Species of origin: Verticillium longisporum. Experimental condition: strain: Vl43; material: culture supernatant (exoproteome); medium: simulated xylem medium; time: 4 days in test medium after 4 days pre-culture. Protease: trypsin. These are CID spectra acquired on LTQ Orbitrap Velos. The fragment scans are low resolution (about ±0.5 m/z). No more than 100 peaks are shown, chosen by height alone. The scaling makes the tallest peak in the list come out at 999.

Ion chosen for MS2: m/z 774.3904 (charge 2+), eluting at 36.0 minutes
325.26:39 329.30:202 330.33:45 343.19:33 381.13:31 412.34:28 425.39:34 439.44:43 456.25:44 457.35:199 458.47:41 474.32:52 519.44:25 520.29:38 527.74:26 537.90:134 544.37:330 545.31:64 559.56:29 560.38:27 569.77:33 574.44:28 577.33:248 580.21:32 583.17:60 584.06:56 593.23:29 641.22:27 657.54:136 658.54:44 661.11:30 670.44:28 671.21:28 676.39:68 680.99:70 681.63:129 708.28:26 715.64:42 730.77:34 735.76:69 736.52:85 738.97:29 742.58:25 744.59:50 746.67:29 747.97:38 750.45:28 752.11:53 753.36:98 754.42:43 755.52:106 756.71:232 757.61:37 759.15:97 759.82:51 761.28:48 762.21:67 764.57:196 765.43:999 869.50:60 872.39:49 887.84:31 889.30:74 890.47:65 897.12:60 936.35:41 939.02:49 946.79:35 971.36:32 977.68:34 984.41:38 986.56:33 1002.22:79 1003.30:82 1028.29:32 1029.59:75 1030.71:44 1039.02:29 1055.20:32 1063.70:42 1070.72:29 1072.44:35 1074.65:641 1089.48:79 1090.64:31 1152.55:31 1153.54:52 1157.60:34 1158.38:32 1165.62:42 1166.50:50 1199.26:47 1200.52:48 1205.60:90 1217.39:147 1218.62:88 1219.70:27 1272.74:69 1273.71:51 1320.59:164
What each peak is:
520.29	y(5)
577.33	y(6)
676.39	y(7)
977.68	y(10)
1074.65	y(11)
537.90	y(11)^2+
1205.60	y(12)
1320.59	y(13)
343.19	b(3)
474.32	b(4)
971.36	b(9)
325.26	b(3)-H2O
456.25	b(4)-H2O
457.35	b(4)-NH3
641.22	b(6)-NH3
753.36	b(7)-H2O
765.43	p-H2O^2+
458.47	b(4)-NH3 13C
Suggested sequence: QVDMPSITVGSQTGK (prob. 99%)
Chemical formula: C64H110N18O24S
Theoretical neutral mass: 1546.7661 Da
Share of listed intensity explained: 38%
Backbone bonds with an ion: 7 of 14
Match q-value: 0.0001
Protein's organism: Verticillium longisporum
Measured neutral mass: 1546.766 Da